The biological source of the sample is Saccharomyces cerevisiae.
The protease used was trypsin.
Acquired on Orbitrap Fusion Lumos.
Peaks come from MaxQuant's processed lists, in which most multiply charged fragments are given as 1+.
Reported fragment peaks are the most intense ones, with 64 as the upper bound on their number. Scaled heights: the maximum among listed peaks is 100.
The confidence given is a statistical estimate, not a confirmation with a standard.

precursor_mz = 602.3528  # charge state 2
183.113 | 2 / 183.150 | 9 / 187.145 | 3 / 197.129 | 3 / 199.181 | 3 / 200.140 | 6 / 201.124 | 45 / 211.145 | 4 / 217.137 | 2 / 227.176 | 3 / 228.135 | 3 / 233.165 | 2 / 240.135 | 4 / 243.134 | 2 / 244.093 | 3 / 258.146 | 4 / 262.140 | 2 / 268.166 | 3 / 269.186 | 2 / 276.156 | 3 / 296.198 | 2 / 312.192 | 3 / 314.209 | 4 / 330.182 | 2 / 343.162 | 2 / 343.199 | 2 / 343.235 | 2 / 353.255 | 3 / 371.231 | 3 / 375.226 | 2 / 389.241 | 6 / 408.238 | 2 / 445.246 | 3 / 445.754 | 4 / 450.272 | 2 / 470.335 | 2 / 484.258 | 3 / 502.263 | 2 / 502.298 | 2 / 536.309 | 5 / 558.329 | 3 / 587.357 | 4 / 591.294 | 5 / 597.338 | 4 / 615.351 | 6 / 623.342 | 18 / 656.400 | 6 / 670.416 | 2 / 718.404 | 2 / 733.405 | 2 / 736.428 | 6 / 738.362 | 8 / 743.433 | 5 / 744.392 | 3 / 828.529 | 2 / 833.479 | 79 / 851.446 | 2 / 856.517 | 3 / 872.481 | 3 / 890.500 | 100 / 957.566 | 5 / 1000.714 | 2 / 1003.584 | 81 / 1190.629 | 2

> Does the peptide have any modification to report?
No modifications to list.

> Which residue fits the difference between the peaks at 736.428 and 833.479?
The step is 97.051; proline (P) has residue mass 97.053 and matches it.

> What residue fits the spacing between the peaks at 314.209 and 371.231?
The step is 57.022; glycine (G) has residue mass 57.021 and matches it.

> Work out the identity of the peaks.
183.11,b2-18
183.15,internal PL-28
199.18,internal IL-28
201.12,b2
211.15,internal PL
227.18,internal IL
243.13,internal IE
258.15,y2-18
268.17,internal LGP
276.16,y2
296.20,b3-18
314.21,b3
343.24,a4
371.23,b4
389.24,y3
408.24,y7-18^2+
445.25,internal PLSF
445.75,y8^2+
450.27,b5-18
502.30,y9^2+
536.31,y4
558.33,internal PLSFI
623.34,y5
736.43,y6
833.48,y7
890.50,y8
1003.58,y9

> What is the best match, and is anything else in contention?
1. SILGPLSFIEK (99%)

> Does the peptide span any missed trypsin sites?
No.

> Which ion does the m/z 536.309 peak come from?
The peak at m/z 536.309 is the ion y4, which here means the last 4 residues (FIEK), charge 1+.